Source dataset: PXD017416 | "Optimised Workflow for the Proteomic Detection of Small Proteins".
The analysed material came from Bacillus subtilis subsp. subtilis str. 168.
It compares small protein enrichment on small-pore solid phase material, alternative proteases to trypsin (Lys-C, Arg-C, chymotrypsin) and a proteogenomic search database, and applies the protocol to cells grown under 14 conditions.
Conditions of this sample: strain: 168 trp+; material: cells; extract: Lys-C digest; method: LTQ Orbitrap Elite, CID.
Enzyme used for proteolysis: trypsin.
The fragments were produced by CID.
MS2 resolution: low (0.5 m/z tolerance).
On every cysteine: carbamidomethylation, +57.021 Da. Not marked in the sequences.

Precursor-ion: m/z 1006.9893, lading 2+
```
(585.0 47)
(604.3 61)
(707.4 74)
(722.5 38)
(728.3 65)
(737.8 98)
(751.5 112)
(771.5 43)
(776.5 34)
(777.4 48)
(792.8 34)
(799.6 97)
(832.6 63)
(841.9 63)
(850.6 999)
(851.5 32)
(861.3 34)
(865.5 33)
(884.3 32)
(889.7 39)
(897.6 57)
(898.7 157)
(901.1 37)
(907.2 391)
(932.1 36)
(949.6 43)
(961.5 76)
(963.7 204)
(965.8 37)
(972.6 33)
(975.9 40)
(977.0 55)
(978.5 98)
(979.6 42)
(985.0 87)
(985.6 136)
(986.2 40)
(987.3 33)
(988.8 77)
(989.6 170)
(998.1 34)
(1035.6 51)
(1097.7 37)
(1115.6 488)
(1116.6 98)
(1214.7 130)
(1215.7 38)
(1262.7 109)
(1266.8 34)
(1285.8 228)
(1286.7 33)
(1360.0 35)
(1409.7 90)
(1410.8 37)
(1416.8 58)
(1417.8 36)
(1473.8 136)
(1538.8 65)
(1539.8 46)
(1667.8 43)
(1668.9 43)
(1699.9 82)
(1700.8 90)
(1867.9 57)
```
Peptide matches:
#1 AELPEGMAVHQVFEEQAK (confidence 99%)
Elemental formula: C88H137N23O29S | Mass error: -1.6 ppm | Cleavages seen: 12 of 17 | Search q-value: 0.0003 | Protein: Surfactin synthase subunit 2 (srfAB, Q04747) | Position in protein: 459-476 | Protein's organism: Bacillus subtilis | Precursor neutral mass: 2011.964 Da | Stretches of unproven order: A1-E2, P4-E5, Q11-V12, Q16-K18
Peak labels:
y5: 604.3
b7: 728.3
y13²⁺: 737.8
y6: 751.5
a8: 771.5
b8: 799.6
y7-H2O: 832.6
y7 or y15²⁺: 850.6
b9 or b16²⁺: 898.7
y16²⁺: 907.2
y8-NH3: 961.5
y8: 978.5
y8+i: 979.6
parent-H2O²⁺: 998.1
b10: 1035.6
y9-H2O: 1097.7
y9: 1115.6
y9+i: 1116.6
y10: 1214.7
y10+i: 1215.7
b12: 1262.7
y11: 1285.8
y11+i: 1286.7
b13: 1409.7
b13+i: 1410.8
y12: 1416.8
y12+i: 1417.8
y13: 1473.8
b14: 1538.8
b14+i: 1539.8
b15: 1667.8
b15+i: 1668.9
y15: 1699.9
y15+i: 1700.8